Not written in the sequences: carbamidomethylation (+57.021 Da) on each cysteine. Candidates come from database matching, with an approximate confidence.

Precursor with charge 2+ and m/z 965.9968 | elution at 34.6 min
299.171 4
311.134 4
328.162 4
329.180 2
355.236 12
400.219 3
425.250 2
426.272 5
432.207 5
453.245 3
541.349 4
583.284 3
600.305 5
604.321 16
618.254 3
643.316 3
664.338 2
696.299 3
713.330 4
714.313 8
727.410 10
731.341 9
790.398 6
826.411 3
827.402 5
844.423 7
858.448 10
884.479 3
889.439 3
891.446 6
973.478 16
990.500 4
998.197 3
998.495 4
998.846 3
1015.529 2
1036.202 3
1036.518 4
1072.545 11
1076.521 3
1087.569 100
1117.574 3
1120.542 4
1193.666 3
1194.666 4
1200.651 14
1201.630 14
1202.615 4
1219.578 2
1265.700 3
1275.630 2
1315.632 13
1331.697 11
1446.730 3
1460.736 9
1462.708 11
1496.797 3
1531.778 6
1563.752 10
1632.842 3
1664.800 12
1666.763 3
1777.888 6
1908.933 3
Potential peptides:
1. LNATAEMIPVTWPQFGR - 0.99
PTMs: none
Theoretical neutral mass: 1929.9771 Da
Intensity explained: 52%
Source protein: Glycine dehydrogenase (decarboxylating) (gcvP, A0A7Y4MRW8)
Species: Myxococcus xanthus
Precursor neutral mass: 1929.979 Da
Residues whose order the peaks leave open: L1-A3, P9-V10, P13-R17
Fragment annotation: 299.171 = b3 | 400.219 = b4 | 453.245 = b5-H2O | 600.305 = b6 | 604.321 = y5 | 713.330 = b7-H2O | 714.313 = b7-NH3 | 731.341 = b7 | 790.398 = y6 | 826.411 = b8-H2O | 827.402 = b8-NH3 | 844.423 = b8 | 891.446 = y7 | 973.478 = y8-NH3 | 1087.569 = y9 | 1200.651 = y10 | 1331.697 = y11 | 1460.736 = y12 | 1531.778 = y13

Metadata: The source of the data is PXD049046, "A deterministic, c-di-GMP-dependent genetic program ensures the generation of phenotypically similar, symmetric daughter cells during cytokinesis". Derived from Myxococcus xanthus. Sample details: material: cells; treatment: biotin 100 µM and cephalexin 35 µg/ml; time: 4 h; medium: 1% CTT liquid medium; extract: streptavidin enrichment of biotinylated proteins, on-bead tryptic digest. Digestion enzyme: trypsin. Fragmentation: HCD; instrument: Orbitrap Exploris 480.